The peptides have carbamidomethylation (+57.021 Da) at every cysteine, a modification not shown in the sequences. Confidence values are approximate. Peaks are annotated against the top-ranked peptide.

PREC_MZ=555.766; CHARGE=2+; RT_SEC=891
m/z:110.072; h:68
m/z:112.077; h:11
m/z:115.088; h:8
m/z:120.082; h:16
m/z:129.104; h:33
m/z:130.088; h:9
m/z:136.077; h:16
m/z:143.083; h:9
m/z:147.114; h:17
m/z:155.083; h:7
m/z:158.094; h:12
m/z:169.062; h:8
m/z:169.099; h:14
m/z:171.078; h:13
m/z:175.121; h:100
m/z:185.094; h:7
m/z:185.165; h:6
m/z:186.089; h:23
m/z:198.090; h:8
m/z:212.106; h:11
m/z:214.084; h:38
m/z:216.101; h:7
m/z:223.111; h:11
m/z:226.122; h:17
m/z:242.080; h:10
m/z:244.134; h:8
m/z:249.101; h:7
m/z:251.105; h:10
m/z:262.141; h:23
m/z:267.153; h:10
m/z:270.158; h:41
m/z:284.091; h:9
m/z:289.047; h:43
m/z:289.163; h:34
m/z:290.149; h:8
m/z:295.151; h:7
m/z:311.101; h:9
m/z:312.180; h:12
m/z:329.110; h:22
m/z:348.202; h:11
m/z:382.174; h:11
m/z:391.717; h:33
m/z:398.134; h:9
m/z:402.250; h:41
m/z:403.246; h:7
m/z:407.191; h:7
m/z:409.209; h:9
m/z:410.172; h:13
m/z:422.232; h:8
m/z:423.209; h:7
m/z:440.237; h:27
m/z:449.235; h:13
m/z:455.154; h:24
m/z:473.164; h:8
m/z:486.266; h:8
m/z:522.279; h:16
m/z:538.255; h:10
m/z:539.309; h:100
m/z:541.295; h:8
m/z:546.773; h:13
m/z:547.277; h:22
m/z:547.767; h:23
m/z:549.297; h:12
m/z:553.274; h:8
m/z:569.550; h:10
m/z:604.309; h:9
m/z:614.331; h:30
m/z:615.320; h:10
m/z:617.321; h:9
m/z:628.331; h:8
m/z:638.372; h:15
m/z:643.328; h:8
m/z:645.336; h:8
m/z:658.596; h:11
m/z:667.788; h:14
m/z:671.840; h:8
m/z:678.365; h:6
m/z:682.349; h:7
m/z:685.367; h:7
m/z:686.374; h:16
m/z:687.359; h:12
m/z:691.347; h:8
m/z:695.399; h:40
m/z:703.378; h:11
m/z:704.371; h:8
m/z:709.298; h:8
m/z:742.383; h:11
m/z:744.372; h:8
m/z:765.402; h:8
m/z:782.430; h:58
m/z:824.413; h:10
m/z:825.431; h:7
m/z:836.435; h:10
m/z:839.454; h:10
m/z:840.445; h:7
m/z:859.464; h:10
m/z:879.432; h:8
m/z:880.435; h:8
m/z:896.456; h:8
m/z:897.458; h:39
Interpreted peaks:
m/z 175.121: y(1)
m/z 289.163: y(2)
m/z 402.250: y(3)
m/z 539.309: y(4)
m/z 638.372: y(5)
m/z 695.399: y(6)
m/z 348.202: y(6)++
m/z 782.430: y(7)
m/z 391.717: y(7)++
m/z 897.458: y(8)
m/z 449.235: y(8)++
m/z 214.084: b(2)
m/z 329.110: b(3)
m/z 473.164: b(5)
m/z 709.298: b(7)
m/z 158.094: y(1)-NH3
m/z 522.279: y(4)-NH3
m/z 678.365: y(6)-NH3
m/z 765.402: y(7)-NH3
m/z 879.432: y(8)-H2O
m/z 880.435: y(8)-NH3
m/z 311.101: b(3)-H2O
m/z 398.134: b(4)-H2O
m/z 455.154: b(5)-H2O
m/z 186.089: a(2)
m/z 546.773: precursor-H2O++
m/z 110.072: immonium H
Hits:
1) [Formyl]-NADSGVHLNR (0.90)
Modified residues: formylation on the N-terminus
Calculated monoisotopic mass: 1109.5214 Da
Intensity explained: 47%
Bonds covered: 8 of 9
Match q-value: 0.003
From protein: Zinc finger CCCH domain-containing protein 14 (ZC3H14, Q6PJT7)
Measured neutral mass: 1109.517 Da

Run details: organism=Homo sapiens. Peptides were produced with trypsin as the protease. The fragmentation method was HCD, and the measurements were made on Q Exactive HF.